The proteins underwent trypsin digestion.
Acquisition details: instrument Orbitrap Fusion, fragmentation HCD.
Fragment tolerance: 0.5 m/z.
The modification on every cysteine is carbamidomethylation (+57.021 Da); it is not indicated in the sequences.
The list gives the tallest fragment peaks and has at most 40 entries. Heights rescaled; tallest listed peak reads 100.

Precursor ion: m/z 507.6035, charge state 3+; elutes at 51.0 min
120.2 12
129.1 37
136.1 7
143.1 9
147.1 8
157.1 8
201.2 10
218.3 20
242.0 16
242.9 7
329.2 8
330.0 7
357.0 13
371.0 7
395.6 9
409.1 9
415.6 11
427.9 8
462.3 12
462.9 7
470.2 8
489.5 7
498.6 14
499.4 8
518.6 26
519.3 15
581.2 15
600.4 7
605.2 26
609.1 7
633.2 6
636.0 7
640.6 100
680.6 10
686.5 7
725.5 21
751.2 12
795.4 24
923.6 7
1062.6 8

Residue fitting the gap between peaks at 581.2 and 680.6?
It works out to 99.4, which fits valine (V) (residue mass 99.1).

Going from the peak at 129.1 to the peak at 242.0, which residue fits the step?
Peak-to-peak difference 112.9; matches leucine or isoleucine (L/I), residue mass 113.1.

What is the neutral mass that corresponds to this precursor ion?
Using (m/z − 1.00728) × 3, the mass is 1519.789 Da.

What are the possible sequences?
1. AGIAGDIKDVYAEAK (prob. 0.99)

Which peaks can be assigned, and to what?
y1+ (147.1), y2+ (218.3), y5+ (581.2), y6+ (680.6), y7+ (795.4), y8+ (923.6), y9++ (518.6), y11++ (605.2), y12++ (640.6), y14++ (725.5), b2+ (129.1), b3+ (242.0), b4++ (157.1), y2-NH3+ (201.2), y3-H2O+ (329.2), imm Y (136.1)

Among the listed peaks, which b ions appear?
b2, b3 and b4.

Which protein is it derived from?
UPF0335 protein BK022_24425 (BK022_24425, A0A1S1P472), residues 34 to 48.